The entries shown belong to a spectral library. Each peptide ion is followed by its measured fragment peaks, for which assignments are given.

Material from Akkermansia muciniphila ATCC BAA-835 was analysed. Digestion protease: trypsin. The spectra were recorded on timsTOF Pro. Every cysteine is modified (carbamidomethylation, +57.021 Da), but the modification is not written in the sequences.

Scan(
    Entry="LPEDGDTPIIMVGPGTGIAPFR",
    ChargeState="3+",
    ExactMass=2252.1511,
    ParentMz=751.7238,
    mass=[246.136,288.134,295.139,313.150,342.137,342.204,395.214,398.236,401.217,404.181,412.264,419.244,420.239,455.255,455.268,460.240,483.258,490.275,490.304,496.168,498.270,526.264,526.770,527.295,530.173,568.224,568.356,579.715,592.292,592.791,597.218,603.362,615.222,620.341,627.255,631.820,639.606,660.380,661.374,661.393,675.418,684.332,728.308,737.861,744.369,745.422,747.380,761.421,804.954,818.421,818.451,828.376,863.366,897.487,911.469,915.488,915.500,920.529,938.441,972.525,975.966,1051.517,1071.562,1168.543],
    y=[7,12,7,19,7,9,7,8,11,9,7,9,7,5,7,7,7,19,6,7,8,7,14,6,6,5,9,7,7,13,5,6,27,6,6,9,6,12,7,8,6,5,31,8,6,5,6,27,5,7,18,7,8,26,5,31,94,12,52,100,6,32,18,9],
    ion=["","MVG internal","","GPGT internal","","","","","y8-NH3++","","","y3","","","PIIM internal","","","y4","","","","","","y11-H2O++","","","","","","","","y5","PEDGDT internal","","b6","","","y6","","","","","b7","","","","","y7","y16-H2O++","","y8","","","y9-H2O","","","y9","","b9","y10","","b10","",""]
)
Posterior probability: 99%

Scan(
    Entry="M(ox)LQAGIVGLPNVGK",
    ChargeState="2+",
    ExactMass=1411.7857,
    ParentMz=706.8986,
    mass=[233.133,234.132,243.137,261.125,300.155,307.171,311.166,325.189,341.182,342.218,347.191,360.192,385.240,389.184,396.223,425.216,428.204,460.221,469.278,481.278,514.297,517.244,520.293,543.319,552.351,567.833,602.333,609.804,627.384,630.325,633.336,637.317,652.318,652.367,655.318,665.388,674.893,684.370,684.400,689.880,697.871,698.385,729.393,731.408,745.443,750.446,783.467,786.409,786.420,871.513,899.494,953.578,954.557,1024.615,1152.660,1244.610,1276.736,1295.682,1331.780,1348.785,1412.578,1412.689,1412.784,1415.738],
    y=[4,4,5,12,6,4,6,8,4,4,4,7,5,52,5,5,4,33,5,8,66,17,5,4,7,9,14,5,6,20,4,4,8,4,6,5,13,7,65,6,11,5,12,6,6,6,44,4,11,4,25,34,11,22,28,4,5,4,11,27,8,23,100,9],
    ion=["a2","","","b2","","","","","","","","","","b3","b4-CH4SO","","","b4","","","y5","b5","","","","","a6","","y6","b6","","","","","","","","","y7","","","precursor-NH3++","b7","","","","y8","","b8","","b9","y10","","y11","y12","","","","","","","","precursor",""]
)
Posterior probability: 99%

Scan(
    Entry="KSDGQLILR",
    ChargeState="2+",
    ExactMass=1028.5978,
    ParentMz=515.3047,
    mass=[288.203,401.286,499.214,506.293,642.427,699.448,742.406,814.474,883.500,901.506,911.495,994.564,1011.577,1029.602,1029.656],
    y=[1,2,1,8,2,11,2,13,2,25,2,1,17,100,3],
    ion=["y2","y3","b5-NH3","precursor-H2O++","y5","y6","b7","y7","y8-H2O","y8","","","","precursor",""]
)
Posterior probability: 99%

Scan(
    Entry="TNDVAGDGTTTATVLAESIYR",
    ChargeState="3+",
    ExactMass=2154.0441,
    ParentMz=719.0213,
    mass=[313.113,331.124,338.180,355.197,367.161,385.169,402.197,413.165,426.234,430.191,451.266,501.228,515.205,538.296,558.250,568.237,603.263,649.325,667.338,673.275,675.289,687.292,705.305,730.296,738.374,740.314,758.330,776.339,786.351,803.356,819.914,831.345,833.442,851.457,857.396,875.405,896.370,914.379,932.391,950.527,972.421,997.419,1015.429,1033.443,1051.575,1086.465,1104.479,1105.480,1122.615,1170.491,1187.512,1205.520,1223.657,1268.567,1286.580,1304.593,1417.677,1522.641,1617.797,1636.814,1654.810,1689.835,1707.849,1725.863],
    y=[3,30,8,3,3,4,8,3,3,20,6,14,3,30,4,3,8,5,53,8,4,6,4,3,100,3,6,5,4,3,3,6,4,86,8,3,5,10,4,21,4,15,22,3,15,17,4,5,6,10,30,14,3,5,37,5,6,10,3,5,3,4,10,4],
    ion=["b3-H2O","b3","y2","","","","a4","b4-NH3","y7++","b4","y3","b5","","y4","b6","","","y5-H2O","y5","b7","","","","b8","y6","","","","","","","b9","y7-H2O","y7","","","","b10-H2O","b10","y8","","","b11-H2O","b11","y9","b12-H2O","b12","b12 isotope","y10","","b13-H2O","b13","y11","","b14-H2O","b14","b15","","","y16-H2O","y16","","y17-H2O","y17"]
)
Posterior probability: 99%

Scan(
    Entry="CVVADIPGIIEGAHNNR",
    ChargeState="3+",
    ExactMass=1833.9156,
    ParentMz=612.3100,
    mass=[232.112,243.135,260.105,268.171,286.139,331.181,353.255,359.174,371.225,381.248,382.257,383.190,399.222,403.204,425.236,430.210,454.226,481.740,510.295,511.226,512.267,512.774,527.229,528.211,539.316,545.236,553.290,559.257,567.308,580.301,580.795,620.360,638.351,639.345,645.846,646.349,658.323,666.375,668.317,711.381,779.338,788.882,789.392,797.359,804.451,812.392,812.415,910.443,924.473,961.461,982.529,984.534,1023.526,1079.523,1080.549,1177.604,1223.659,1405.710,1476.752,1556.780,1556.793,1575.817,1816.902,1835.953],
    y=[15,2,15,3,3,2,2,9,5,2,2,3,2,4,1,4,3,1,2,1,2,2,2,1,1,5,1,1,4,2,3,1,2,1,6,6,3,2,14,7,3,1,1,20,1,6,1,12,2,2,2,1,1,6,2,100,13,7,17,1,1,20,4,6],
    ion=["a2","IE internal","b2","","VAD internal","a3","","b3","","IPGI internal","","DIPG internal","VADI internal","y3","","b4","","","","","y9++","","b5-H2O","","","b5","","","PGIIEG internal","y11-H2O++","y11-NH3++","","","","y12++","y12++ isotope","b6","","y6","","","","","y7","","b8","","y8","","","","","y9","","y10","y11","","y13","y14","","","y15","",""]
)
Posterior probability: 99%